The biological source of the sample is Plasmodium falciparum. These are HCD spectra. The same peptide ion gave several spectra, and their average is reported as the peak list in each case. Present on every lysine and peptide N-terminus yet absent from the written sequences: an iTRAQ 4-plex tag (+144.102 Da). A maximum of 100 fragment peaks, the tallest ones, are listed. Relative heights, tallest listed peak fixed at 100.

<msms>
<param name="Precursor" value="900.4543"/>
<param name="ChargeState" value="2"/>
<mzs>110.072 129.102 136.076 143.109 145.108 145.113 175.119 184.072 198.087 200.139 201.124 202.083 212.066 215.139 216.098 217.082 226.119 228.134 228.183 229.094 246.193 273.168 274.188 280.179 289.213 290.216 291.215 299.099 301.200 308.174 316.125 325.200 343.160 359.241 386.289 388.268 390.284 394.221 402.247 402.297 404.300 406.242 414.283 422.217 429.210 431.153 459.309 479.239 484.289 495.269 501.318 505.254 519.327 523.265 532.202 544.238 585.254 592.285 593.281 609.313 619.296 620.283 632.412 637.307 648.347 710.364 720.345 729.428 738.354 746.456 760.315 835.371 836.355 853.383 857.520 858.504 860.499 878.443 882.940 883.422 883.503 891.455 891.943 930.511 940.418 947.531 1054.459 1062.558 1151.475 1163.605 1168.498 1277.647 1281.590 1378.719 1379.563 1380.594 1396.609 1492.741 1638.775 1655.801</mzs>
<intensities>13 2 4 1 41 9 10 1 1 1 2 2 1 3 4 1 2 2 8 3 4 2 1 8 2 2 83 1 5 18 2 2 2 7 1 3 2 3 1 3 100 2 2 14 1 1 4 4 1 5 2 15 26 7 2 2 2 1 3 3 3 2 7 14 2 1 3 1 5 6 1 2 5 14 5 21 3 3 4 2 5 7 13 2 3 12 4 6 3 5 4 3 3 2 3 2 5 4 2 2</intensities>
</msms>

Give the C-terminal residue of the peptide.
Lysine, i.e. K.

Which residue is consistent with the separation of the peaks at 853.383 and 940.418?
Here the gap is 87.035, a match for serine (S) with its residue mass of 87.032.

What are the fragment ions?
ion	m/z
Imm-Y	136.076
whole tag	145.108
internal SN-H2O	184.072
internal NT-H2O	198.087
internal NI-CO	200.139
internal SN	202.083
internal NT	216.098
internal TD	217.082
internal NI	228.134
internal NN	229.094
y1-NH3	274.188
a1	280.179
y1	291.215
b1	308.174
internal SNN	316.125
internal NID	343.160
y2-H2O	386.289
a2	394.221
y2	404.300
b2	422.217
internal SNNI	429.210
internal DSNN	431.153
a3	495.269
y3-H2O	501.318
b3-H2O	505.254
y3	519.327
b3	523.265
a4	609.313
b4-H2O	619.296
b4-NH3	620.283
y4	632.412
b4	637.307
a5	710.364
b5-H2O	720.345
y5-NH3	729.428
b5	738.354
y5	746.456
b6-H2O	835.371
b6-NH3	836.355
b6	853.383
y6	860.499
parent-H2O^2+	891.455
parent-NH3^2+	891.943
y7-NH3	930.511
b7	940.418
y7	947.531
b8	1054.459
y8	1062.558
b9-NH3	1151.475
y9	1163.605
b9	1168.498
y10	1277.647
b10	1281.590
b11	1396.609
y12	1492.741

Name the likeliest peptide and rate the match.
- YNTNTDSNNIDIK (prob. 0.99)

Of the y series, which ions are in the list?
y1, y2, y3, y4, y5, y6, y7, y8, y9, y10 and y12.

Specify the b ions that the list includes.
b1, b2, b3, b4, b5, b6, b7, b8, b9, b10 and b11.

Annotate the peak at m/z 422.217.
The peak at m/z 422.217 belongs to b2, i.e. the first 2 residues (YN), charge 1+.